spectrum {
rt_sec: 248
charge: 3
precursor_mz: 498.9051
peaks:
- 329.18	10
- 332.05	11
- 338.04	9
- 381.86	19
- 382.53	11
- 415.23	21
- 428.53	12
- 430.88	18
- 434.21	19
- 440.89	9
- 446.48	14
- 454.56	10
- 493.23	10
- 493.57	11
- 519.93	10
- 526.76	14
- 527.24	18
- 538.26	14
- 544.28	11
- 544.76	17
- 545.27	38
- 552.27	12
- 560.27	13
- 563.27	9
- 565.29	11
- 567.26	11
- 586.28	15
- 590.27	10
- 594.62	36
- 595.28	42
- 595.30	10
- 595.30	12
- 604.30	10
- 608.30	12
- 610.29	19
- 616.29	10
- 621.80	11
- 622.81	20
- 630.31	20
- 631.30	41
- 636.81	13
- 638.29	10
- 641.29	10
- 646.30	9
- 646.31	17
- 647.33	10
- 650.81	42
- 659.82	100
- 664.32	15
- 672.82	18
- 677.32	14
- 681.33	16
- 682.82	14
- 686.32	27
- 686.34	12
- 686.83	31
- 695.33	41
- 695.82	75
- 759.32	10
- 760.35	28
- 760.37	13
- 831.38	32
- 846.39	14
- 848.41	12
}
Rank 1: SQKAESEAKETEAS - very high
PTMs: none
Formula: C59H99N17O28
Calculated monoisotopic mass: 1493.6845 Da
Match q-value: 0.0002
Protein match: Small ribosomal subunit protein bS16m (Mrps16, Q9CPX7)
Location: 122-135
Precursor neutral mass: 1493.693 Da
Fragment assignments: {"329.18": "int. KAE", "415.23": "b4", "493.23": "prec-NH3 3+", "527.24": "b5-NH3", "544.28": "b5", "544.76": "b10 2+", "567.26": "y11-H2O 2+", "586.28": "b11-H2O 2+", "595.28": "b11 2+", "631.30": "b6", "646.30": "y6-H2O", "650.81": "b12-H2O 2+", "659.82": "b12 2+", "664.32": "y6", "686.32": "b13-H2O 2+", "686.83": "b13-NH3 2+", "695.33": "b13 2+", "695.82": "y13-NH3 2+", "760.35": "b7", "831.38": "b8", "846.39": "y8-H2O"}

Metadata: Sample species: Mus musculus. There was no protease digestion in this experiment. The mass spectrometer used for acquisition was timsTOF HT.